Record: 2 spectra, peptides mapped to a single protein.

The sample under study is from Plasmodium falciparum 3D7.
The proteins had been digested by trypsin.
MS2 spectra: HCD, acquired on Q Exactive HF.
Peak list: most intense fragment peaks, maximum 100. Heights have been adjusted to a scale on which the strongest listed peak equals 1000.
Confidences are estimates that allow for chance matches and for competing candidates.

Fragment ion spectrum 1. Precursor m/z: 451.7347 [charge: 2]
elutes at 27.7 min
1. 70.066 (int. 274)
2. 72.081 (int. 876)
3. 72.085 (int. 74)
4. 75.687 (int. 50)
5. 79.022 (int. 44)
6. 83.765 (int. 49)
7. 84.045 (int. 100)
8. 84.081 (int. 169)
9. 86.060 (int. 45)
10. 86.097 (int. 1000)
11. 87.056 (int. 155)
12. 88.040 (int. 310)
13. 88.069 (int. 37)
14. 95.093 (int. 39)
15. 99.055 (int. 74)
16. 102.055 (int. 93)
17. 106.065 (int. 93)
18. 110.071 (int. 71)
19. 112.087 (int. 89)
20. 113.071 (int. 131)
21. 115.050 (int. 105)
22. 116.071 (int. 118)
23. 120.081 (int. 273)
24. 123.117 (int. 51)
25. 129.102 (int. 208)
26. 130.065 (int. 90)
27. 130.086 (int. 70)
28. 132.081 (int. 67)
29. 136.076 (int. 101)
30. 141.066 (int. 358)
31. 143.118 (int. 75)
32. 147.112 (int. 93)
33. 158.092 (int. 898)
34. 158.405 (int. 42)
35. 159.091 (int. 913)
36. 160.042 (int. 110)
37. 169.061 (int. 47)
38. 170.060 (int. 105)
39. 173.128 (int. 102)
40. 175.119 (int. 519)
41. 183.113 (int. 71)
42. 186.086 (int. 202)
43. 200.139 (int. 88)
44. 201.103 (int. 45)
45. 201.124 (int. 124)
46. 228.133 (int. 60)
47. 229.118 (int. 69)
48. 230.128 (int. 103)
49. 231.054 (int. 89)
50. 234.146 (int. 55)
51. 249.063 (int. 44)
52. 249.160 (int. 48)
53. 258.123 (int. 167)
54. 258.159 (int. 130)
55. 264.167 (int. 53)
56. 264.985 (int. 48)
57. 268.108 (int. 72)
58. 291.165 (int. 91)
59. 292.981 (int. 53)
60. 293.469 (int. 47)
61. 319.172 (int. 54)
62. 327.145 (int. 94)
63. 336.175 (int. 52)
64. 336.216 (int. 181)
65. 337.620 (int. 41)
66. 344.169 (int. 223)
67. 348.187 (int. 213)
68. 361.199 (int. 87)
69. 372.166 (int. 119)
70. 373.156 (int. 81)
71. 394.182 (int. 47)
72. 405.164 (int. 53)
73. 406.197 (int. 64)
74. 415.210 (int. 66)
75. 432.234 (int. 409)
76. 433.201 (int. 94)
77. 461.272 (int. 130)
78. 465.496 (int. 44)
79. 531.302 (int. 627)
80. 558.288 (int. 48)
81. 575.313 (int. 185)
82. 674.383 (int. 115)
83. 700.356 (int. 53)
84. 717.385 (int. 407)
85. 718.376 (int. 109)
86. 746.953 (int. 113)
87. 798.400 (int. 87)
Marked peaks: 175.119 y1, 361.199 y2, 432.234 y3, 531.302 y4, 717.385 y5, 186.086 b2, 372.166 b3, 415.210 y3-NH3, 700.356 y5-NH3, 169.061 b2-NH3, 87.056 a1, 158.092 a2, 344.169 a3, 230.128 internal-AW-CO, 258.123 internal-AW, 72.081 imm(V), 112.087 imm(R-NH3), 159.091 imm(W)
Call: NAWVAWR (prob. 98%)

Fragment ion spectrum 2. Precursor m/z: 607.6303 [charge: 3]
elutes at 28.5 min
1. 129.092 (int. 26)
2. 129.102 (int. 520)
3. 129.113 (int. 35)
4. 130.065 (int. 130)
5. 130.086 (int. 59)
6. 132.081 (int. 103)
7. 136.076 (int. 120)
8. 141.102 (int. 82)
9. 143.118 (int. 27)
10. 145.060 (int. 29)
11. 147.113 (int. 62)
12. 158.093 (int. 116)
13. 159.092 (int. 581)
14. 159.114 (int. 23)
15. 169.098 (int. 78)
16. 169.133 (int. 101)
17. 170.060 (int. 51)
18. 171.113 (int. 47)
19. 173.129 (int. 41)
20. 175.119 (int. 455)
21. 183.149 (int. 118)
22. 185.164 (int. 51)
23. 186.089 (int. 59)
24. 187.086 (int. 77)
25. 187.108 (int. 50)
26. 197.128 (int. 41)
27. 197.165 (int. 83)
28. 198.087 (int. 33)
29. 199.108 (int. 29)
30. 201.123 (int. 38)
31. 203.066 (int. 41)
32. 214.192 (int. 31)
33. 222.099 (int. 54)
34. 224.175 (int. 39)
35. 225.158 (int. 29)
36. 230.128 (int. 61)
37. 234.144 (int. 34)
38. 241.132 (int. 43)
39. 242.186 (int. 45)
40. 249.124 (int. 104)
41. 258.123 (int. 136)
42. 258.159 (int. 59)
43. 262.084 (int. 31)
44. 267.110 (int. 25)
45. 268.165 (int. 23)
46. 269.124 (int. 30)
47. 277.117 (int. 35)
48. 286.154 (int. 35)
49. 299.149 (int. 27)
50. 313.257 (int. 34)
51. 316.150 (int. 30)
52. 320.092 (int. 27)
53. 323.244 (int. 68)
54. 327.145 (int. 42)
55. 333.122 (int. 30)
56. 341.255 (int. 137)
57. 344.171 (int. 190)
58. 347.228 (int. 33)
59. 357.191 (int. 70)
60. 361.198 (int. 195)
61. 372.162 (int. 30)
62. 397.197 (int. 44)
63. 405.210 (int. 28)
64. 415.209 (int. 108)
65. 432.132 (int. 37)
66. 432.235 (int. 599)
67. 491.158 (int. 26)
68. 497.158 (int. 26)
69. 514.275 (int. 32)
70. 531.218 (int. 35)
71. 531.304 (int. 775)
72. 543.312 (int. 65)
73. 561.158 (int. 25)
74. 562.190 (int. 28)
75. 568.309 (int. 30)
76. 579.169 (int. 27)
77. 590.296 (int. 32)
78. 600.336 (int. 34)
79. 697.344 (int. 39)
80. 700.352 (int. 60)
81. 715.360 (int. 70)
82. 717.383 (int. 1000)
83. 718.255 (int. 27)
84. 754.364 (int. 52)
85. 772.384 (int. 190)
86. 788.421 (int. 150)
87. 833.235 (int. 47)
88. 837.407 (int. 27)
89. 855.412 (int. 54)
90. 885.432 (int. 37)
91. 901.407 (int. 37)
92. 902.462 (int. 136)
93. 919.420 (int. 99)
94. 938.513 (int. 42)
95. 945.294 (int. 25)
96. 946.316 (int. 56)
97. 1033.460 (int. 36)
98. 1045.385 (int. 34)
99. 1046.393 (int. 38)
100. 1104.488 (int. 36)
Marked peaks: 175.119 y1, 361.198 y2, 432.235 y3, 531.304 y4, 717.383 y5, 788.421 y6, 902.462 y7, 242.186 b2, 341.255 b3, 543.312 b5, 600.336 b6, 715.360 b7, 772.384 b8, 919.420 b9, 1033.460 b10, 158.093 y1-NH3, 344.171 y2-NH3, 415.209 y3-NH3, 514.275 y4-NH3, 700.352 y5-NH3, 885.432 y7-NH3, 224.175 b2-H2O, 225.158 b2-NH3, 323.244 b3-H2O, 697.344 b7-H2O, 901.407 b9-H2O, 214.192 a2, 313.257 a3, 143.118 internal-VA-CO, 159.114 internal-VS-CO, 169.098 internal-VS-H2O, 171.113 internal-VA, 186.089 internal-NA, 187.108 internal-VS, 203.066 internal-SD, 230.128 internal-AW-CO, 258.123 internal-AW, 258.159 internal-WV-CO, 262.084 internal-M(ox)N, 286.154 internal-WV, 320.092 internal-N(deam)GM(ox), 333.122 internal-M(ox)NA, 357.191 internal-AWV, 129.113 imm(R), 159.092 imm(W)
Call: KIVSDGN(deam)GM(ox)NAWVAWR (prob. 99%)

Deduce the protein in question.
Lysozyme C (LYZ, P00698, Gallus gallus).

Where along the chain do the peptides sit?
KIVSDGNGMNAWVAWR (115-130), NAWVAWR (124-130).

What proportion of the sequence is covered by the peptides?
The peptides include 16 of the 147 residues of the protein (11%).